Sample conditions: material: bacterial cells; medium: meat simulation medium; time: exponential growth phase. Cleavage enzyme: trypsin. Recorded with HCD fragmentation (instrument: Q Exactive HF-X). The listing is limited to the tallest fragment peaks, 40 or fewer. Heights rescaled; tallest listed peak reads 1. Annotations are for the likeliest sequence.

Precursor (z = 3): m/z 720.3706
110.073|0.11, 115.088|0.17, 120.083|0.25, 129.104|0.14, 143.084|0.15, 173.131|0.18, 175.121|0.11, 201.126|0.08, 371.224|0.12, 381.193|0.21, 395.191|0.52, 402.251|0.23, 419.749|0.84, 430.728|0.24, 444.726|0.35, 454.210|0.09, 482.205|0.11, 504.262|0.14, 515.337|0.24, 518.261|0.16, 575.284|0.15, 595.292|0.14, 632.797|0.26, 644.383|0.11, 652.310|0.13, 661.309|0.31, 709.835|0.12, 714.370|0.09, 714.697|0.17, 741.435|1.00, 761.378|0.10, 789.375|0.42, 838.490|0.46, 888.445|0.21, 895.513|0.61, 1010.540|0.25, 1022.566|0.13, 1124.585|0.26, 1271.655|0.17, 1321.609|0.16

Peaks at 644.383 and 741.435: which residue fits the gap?
A difference of 97.052 is observed; it matches proline (P), residue mass 97.053.

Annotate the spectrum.
110.073 → imm(H)
115.088 → a2
120.083 → imm(F)
143.084 → b2
175.121 → y1
371.224 → y7²⁺
395.191 → b8²⁺
402.251 → y4
419.749 → y8²⁺
444.726 → b9²⁺
454.210 → a5
482.205 → b5
515.337 → y5
518.261 → b10²⁺
575.284 → b11²⁺
595.292 → b6
632.797 → b12²⁺
644.383 → y6
652.310 → b7
661.309 → b13²⁺
709.835 → b14²⁺
714.370 → precursor-H2O³⁺
714.697 → precursor-NH3³⁺
741.435 → y7
761.378 → a8
789.375 → b8
838.490 → y8
888.445 → b9
895.513 → y9
1010.540 → y10
1124.585 → y11
1271.655 → y12
1321.609 → b13

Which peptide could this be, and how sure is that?
AADSHLGHVFNDGPPELGGLR (very strong)

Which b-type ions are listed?
b2, b5, b6, b7, b8, b9, b10, b11, b12, b13 and b14.